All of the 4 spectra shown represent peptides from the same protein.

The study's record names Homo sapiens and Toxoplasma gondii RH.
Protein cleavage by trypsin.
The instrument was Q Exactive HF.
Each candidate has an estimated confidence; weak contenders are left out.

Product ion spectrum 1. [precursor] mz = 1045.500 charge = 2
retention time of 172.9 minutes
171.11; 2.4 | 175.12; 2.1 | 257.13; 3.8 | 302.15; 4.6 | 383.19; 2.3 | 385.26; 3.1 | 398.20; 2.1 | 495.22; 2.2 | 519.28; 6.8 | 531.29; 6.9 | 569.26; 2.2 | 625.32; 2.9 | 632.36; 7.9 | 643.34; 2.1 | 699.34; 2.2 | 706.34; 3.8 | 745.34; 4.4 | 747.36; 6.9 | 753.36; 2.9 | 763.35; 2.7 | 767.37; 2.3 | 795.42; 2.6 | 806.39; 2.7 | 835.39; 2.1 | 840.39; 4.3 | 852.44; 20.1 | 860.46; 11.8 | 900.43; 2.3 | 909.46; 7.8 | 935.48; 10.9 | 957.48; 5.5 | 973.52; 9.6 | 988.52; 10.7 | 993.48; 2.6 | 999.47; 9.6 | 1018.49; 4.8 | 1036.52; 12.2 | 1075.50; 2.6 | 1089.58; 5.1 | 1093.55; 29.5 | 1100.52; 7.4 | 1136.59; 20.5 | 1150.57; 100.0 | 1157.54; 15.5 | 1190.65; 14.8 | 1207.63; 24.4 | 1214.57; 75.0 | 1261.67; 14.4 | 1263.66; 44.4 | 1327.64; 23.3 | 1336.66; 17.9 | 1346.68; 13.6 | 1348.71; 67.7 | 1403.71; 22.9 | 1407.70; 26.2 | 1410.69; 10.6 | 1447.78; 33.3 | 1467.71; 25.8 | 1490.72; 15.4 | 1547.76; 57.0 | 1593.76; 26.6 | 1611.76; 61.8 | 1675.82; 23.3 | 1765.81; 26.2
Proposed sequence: VAMIGSGM(ox)IGGTM(ox)GYLC(cam)ALR
Estimated confidence: high, 99%
Peak labels: 171.11 (b2); 175.12 (y1); 302.15 (b3); 519.28 (y4); 632.36 (y5); 745.34 (b8-H2O); 763.35 (b8); 795.42 (y6); 852.44 (y7); 935.48 (y8-CH4SO); 999.47 (y8); 1093.55 (y10-CH4SO); 1100.52 (y9); 1150.57 (y11-CH4SO); 1157.54 (y10); 1214.57 (y11); 1263.66 (y12-CH4SO); 1327.64 (y12); 1410.69 (y13-CH4SO); 1467.71 (y14-CH4SO); 1611.76 (y16-CH4SO)
Further peaks fit a co-eluting peptide: IPLGDGEAEAYILTDQEVR, charge 2, m/z 1045.03; its peaks: 531.29 (y4); 747.36 (y6); 1136.59 (y9); 1207.63 (y10)

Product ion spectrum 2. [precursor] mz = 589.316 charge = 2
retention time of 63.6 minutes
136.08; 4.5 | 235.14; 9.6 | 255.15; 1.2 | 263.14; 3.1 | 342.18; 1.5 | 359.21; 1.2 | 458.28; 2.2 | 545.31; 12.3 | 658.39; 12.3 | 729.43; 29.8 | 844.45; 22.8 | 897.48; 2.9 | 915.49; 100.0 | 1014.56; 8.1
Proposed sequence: YVADALSVSPR
Estimated confidence: high, 99%
Peak labels: 136.08 (imm. Y); 235.14 (a2); 255.15 (y2-NH3); 263.14 (b2); 342.18 (y3-NH3); 359.21 (y3); 458.28 (y4); 545.31 (y5); 658.39 (y6); 729.43 (y7); 844.45 (y8); 897.48 (y9-H2O); 915.49 (y9); 1014.56 (y10)

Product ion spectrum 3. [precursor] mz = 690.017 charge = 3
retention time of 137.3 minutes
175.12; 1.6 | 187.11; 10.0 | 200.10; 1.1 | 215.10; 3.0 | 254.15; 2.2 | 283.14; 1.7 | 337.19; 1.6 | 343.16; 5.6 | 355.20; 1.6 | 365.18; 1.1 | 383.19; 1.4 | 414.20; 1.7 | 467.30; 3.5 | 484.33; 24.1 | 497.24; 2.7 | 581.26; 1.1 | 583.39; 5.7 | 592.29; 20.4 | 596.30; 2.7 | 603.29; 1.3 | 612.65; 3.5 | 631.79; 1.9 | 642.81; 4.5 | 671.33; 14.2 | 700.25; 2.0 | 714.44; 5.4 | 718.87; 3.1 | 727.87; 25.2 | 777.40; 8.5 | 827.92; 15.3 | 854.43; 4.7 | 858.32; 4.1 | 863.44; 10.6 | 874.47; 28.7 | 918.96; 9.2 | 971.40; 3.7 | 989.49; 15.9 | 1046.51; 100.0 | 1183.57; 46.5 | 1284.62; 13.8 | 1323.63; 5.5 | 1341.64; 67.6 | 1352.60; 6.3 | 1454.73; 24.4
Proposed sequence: DVQATVIGTHGDC(cam)MVPLVR
Estimated confidence: high, 99%
Peak labels: 175.12 (y1); 187.11 (a2); 200.10 (int(QA)); 215.10 (b2); 343.16 (b3); 414.20 (b4); 467.30 (y4-NH3); 484.33 (y4); 497.24 (b5-H2O); 583.39 (y5); 592.29 (y10^2); 596.30 (b6-H2O); 642.81 (y11^2); 671.33 (y12^2); 714.44 (y6); 718.87 (y13-H2O^2); 727.87 (y13^2); 777.40 (y14^2); 827.92 (y15^2); 854.43 (y16-H2O^2); 863.44 (y16^2); 874.47 (y7); 918.96 (y17-NH3^2); 989.49 (y8); 1046.51 (y9); 1183.57 (y10); 1284.62 (y11); 1323.63 (y12-H2O); 1341.64 (y12); 1454.73 (y13)

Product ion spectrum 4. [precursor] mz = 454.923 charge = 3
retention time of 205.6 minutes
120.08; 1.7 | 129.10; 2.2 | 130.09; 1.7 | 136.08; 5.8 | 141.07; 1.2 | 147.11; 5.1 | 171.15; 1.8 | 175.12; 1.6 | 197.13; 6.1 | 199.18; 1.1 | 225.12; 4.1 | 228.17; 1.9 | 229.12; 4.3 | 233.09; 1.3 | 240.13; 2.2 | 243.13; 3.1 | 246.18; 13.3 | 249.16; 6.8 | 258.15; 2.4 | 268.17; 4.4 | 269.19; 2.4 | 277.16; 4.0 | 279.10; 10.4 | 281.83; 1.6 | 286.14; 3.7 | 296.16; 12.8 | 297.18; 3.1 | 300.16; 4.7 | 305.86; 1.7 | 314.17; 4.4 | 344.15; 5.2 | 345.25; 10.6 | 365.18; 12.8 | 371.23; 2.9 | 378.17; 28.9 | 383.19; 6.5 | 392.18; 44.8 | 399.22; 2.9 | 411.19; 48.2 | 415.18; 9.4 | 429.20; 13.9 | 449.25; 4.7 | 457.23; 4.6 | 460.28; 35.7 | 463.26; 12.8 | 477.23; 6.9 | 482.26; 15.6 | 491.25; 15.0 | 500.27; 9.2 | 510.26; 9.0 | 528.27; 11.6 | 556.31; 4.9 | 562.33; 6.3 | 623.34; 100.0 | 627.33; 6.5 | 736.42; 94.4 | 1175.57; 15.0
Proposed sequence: ELADVVLYDVVK
Estimated confidence: high, 99%
Peak labels: 129.10 (y1-H2O); 130.09 (y1-NH3); 136.08 (imm. Y); 147.11 (y1); 225.12 (b2-H2O); 228.17 (y2-H2O); 243.13 (b2); 246.18 (y2); 249.16 (int(LY-CO)); 277.16 (int(LY)); 279.10 (int(YD)); 286.14 (int(ADV)); 296.16 (b3-H2O); 300.16 (int(LAD)); 314.17 (b3); 345.25 (y3); 378.17 (int(YDV)); 392.18 (int(LYD)); 399.22 (int(LADV)); 411.19 (b4-H2O); 429.20 (b4); 449.25 (precursor-NH3^3); 460.28 (y4); 477.23 (int(YDVV)); 491.25 (int(VLYD)); 500.27 (a5); 510.26 (b5-H2O); 528.27 (b5); 623.34 (y5); 627.33 (b6); 736.42 (y6)

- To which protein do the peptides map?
  L-lactate dehydrogenase (BN1205_023290, A0A0F7UY31, Toxoplasma gondii).

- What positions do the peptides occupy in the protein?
  VAMIGSGMIGGTMGYLCALR (12-31), ELADVVLYDVVK (32-43), YVADALSVSPR (168-178), DVQATVIGTHGDCMVPLVR (179-197).

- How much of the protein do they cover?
  Of 329 residues, they cover 62 (19%).